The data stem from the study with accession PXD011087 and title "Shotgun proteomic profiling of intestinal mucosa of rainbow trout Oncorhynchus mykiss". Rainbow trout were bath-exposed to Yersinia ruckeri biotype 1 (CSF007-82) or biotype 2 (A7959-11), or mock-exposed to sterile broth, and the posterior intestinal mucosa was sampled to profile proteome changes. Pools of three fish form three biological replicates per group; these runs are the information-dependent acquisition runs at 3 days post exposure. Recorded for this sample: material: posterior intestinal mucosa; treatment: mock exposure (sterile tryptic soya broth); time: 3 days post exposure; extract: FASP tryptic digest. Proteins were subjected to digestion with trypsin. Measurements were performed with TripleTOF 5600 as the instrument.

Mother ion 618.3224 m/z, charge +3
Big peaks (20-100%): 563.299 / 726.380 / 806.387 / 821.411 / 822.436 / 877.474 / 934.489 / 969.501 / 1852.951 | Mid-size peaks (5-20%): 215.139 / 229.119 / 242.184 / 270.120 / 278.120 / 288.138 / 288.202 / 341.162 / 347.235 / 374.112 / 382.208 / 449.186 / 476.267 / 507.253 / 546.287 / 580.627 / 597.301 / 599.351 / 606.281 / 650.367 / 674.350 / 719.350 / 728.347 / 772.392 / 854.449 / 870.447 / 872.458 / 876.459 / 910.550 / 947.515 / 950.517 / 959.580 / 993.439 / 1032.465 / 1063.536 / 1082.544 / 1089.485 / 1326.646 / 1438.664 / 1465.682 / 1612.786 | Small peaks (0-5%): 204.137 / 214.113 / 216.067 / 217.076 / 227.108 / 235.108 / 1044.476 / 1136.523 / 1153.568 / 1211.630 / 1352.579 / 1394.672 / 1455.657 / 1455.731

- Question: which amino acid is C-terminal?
  It is lysine (K).

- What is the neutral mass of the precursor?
  The calculation (m/z − 1.00728) × 3 returns 1851.945 Da.

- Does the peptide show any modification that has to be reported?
  None to report.

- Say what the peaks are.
  347.235  y3 +SLK
476.267  y4 +E
563.299  y5 +S
726.380  y6 +Y
854.449  y7 +K
969.501  y8 +D
1211.630  y10 +EL
1326.646  y11 +D
1455.657  y12 +E
728.347  y12^2
806.387  y14^2 +GV
870.447  y15^2 +K
580.627  y15^3
242.184  b2 +LK
546.287  y5-NH3
597.301  y10-H2O^2
1438.664  y12-NH3
719.350  y12-H2O^2
1852.951  precursor

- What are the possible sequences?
    LKGVEDELDKYSESLK [0.99]